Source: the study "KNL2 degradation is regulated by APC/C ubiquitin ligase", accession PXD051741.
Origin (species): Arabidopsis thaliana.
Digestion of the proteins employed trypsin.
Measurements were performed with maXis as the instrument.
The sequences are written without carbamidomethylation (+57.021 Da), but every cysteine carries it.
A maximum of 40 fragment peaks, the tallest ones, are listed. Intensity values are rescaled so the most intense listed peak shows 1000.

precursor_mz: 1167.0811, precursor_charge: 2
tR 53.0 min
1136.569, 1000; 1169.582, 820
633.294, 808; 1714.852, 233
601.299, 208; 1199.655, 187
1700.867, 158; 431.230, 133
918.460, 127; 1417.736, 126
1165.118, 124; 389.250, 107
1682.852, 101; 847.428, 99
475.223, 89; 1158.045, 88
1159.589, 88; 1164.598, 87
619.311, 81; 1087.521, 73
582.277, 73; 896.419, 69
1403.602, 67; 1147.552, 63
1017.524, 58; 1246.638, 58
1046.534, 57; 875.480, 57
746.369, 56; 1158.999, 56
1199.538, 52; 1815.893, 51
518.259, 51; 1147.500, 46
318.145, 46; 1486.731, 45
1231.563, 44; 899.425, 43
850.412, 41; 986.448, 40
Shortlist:
1) AVM[Oxidation]ISTPEEITQVATISANGER	0.99
Chemical formula: C97H165N27O37S
Calculated monoisotopic mass: 2332.1580 Da
Precursor mass error: -4.5 ppm
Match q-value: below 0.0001
Fragment matches: 318.145 b3 | 431.230 b4 | 475.223 y4 | 518.259 b5 | 601.299 b6-H2O | 619.311 b6 | 633.294 y6 | 746.369 y7 | 847.428 y8 | 918.460 y9 | 1017.524 y10 | 1087.521 b10 | 1246.638 y12 | 1486.731 b14 | 1682.852 b16-H2O | 1700.867 b16 | 1714.852 y16 | 1815.893 y17